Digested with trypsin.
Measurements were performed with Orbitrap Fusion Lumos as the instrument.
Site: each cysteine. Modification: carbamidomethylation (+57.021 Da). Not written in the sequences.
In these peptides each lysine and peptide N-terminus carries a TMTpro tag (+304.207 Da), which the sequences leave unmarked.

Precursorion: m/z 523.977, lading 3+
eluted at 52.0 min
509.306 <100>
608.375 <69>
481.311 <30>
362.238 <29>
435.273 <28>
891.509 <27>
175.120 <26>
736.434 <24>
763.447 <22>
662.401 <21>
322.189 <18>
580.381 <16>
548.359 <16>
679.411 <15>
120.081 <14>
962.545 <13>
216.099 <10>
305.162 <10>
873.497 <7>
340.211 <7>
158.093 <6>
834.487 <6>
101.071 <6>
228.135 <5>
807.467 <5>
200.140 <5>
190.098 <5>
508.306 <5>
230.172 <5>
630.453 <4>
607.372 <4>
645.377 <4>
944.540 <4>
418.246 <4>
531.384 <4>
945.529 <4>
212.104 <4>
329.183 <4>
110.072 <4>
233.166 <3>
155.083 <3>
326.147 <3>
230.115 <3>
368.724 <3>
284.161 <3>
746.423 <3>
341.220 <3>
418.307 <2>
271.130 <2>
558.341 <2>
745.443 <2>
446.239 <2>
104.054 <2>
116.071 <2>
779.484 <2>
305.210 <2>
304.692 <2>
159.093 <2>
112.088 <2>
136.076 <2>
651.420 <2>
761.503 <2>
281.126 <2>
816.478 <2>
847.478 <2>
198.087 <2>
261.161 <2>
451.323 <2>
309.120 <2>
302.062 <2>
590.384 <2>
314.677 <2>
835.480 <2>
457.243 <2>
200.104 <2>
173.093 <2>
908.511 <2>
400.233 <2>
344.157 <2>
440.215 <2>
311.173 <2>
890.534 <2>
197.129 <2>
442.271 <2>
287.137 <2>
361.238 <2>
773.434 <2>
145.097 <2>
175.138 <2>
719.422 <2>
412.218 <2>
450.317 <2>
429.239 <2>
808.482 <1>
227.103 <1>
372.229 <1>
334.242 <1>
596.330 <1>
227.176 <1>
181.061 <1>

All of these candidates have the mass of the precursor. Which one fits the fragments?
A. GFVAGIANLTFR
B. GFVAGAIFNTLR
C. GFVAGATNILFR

C fits best. b and y ions matched: 10 for A, 11 for B and 16 for C.

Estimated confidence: confident, 99%
Explained peaks: 509.306 (b2); 608.375 (b3); 481.311 (a2); 362.238 (b1); 435.273 (y3); 891.509 (y8); 175.120 (y1); 736.434 (b5); 763.447 (y6); 662.401 (y5); 322.189 (y2); 580.381 (a3); 548.359 (y4); 679.411 (b4); 120.081 (Imm-F); 962.545 (y9); 216.099 (int TN); 305.162 (y2-NH3); 873.497 (y8-H2O); 158.093 (y1-NH3); 834.487 (y7); 228.135 (int NI); 807.467 (b6); 200.140 (int NI-CO); 645.377 (y5-NH3); 944.540 (y9-H2O); 418.246 (y3-NH3); 212.104 (int GAT-H2O); 329.183 (int TNI); 233.166 (int LF-CO); 155.083 (int AT-H2O); 230.115 (int GAT); 746.423 (y6-NH3); 341.220 (int NIL); 745.443 (y6-H2O); 112.088 (Imm-R-NH3); 651.420 (a4); 816.478 (y7-H2O); 198.087 (int TN-H2O); 261.161 (int LF); 200.104 (int AGA); 173.093 (int AT); 908.511 (b7); 344.157 (int GATN); 311.173 (int TNI-H2O); 442.271 (int TNIL); 287.137 (int ATN); 145.097 (int AT-CO); 334.242 (a1); 596.330 (y11-NH3^2); 227.176 (int IL)